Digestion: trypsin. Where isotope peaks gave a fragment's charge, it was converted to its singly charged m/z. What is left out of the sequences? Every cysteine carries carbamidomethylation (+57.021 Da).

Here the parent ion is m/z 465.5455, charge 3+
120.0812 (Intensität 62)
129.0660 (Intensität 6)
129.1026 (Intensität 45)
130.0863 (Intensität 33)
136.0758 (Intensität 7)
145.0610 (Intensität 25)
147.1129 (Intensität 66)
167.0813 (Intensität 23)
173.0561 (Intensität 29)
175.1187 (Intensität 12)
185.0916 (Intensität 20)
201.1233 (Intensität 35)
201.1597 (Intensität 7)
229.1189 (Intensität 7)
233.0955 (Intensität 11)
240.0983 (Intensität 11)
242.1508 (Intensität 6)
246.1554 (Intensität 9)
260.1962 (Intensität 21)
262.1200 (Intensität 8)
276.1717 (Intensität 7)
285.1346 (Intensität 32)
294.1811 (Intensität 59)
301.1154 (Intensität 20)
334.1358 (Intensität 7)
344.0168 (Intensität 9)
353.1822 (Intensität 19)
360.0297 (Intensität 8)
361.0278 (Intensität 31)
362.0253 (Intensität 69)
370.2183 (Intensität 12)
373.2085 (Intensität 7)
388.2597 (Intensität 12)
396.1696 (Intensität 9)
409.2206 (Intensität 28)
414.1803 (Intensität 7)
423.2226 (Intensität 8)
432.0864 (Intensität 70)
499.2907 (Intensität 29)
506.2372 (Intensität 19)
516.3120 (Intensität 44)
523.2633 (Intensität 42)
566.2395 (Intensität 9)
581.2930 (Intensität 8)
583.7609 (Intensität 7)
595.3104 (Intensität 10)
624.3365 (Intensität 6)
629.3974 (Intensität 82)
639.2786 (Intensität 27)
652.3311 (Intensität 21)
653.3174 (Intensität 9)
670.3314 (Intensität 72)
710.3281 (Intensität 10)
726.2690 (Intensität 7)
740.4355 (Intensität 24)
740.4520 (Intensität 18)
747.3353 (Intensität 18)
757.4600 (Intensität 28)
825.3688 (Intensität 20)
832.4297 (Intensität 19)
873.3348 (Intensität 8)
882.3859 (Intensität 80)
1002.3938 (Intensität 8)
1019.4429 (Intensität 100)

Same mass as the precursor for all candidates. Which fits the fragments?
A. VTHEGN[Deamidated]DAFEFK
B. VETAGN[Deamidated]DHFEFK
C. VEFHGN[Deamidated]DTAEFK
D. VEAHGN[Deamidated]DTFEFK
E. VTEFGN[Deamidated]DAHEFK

C, namely VEFHGN[Deamidated]DTAEFK.

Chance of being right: 98%
Peak labels: 1019.4429 y9, 882.3859 y8, 147.1129 y1, 120.0812 immonium F, 294.1811 y2, 129.1026 y1-18, 201.1233 a2, 130.0863 y1-17, 639.2786 y11-18(2+), 825.3688 y7, 595.3104 y5, 396.1696 int EFH-18, 423.2226 y3, 229.1189 b2, 583.7609 y10(2+), 414.1803 int EFH, 276.1717 y2-18